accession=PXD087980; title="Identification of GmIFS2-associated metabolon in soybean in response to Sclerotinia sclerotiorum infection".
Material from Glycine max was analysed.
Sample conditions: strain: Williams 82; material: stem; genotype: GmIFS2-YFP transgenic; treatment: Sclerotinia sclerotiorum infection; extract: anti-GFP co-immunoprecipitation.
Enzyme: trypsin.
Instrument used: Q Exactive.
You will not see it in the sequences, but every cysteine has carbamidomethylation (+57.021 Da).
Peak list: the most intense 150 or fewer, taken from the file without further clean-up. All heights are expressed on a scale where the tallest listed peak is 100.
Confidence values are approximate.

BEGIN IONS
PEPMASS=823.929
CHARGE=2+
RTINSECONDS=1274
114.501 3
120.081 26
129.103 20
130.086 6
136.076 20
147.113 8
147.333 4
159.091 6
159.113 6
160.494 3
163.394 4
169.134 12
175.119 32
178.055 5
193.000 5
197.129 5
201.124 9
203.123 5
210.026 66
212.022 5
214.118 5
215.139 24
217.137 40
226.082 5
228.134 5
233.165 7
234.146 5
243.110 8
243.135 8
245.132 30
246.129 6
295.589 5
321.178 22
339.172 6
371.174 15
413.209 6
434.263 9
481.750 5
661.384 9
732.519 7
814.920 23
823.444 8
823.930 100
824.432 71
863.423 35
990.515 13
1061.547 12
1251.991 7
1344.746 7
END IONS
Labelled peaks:
147.11	y1 +K
234.15	y2 +S
321.18	y3 +S
434.26	y4 +I
661.38	y7 +GGI
990.52	y10 +DDV
1061.55	y11 +A
245.13	b2 +IM
129.10	y1-18
130.09	y1-17
217.14	a2
814.92	p-18^2
823.93	p^2
214.12	int. VGG
228.13	int. GGI
824.43	p^2 13C
ID: IMVNQADDVGGIISSK
ID confidence: confident
Formula: C69H119N19O25S
Calculated monoisotopic mass: 1645.8345 Da
Matched intensity: 50%
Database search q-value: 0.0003
Measured neutral mass: 1645.843 Da
Order not shown by the fragments: I1-M2, V3-Q5, D7-V9, G10-I12